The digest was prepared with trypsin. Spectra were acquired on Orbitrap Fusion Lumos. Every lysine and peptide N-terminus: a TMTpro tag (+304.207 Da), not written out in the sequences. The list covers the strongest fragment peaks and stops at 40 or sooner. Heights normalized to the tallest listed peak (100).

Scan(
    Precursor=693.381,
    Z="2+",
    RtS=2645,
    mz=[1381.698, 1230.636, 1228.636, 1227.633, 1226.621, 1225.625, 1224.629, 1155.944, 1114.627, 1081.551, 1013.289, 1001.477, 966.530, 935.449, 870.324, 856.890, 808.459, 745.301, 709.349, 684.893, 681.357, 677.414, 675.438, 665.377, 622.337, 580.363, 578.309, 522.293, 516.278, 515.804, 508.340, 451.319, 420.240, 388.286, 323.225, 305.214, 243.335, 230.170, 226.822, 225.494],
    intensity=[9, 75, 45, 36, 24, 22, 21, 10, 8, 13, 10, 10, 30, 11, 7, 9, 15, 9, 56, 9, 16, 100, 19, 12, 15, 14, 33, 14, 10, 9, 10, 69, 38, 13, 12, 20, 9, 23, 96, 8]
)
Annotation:
| m/z | ion |
|---|---|
| 305.21 | whole tag |
| 420.24 | b1 |
| 451.32 | y1 |
| 578.31 | b3 |
| 580.36 | y2 |
| 677.41 | y3 |
| 681.36 | a4 |
| 709.35 | b4 |
| 808.46 | y4 |
| 935.45 | b6 |
| 966.53 | y6 |
Peptide: DGTMPEK
Match confidence: very strong
Other possibilities: none close
Modifications: only the fixed ones; Share of listed intensity explained: 42%; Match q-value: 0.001; Stretches of unproven order: G2-T3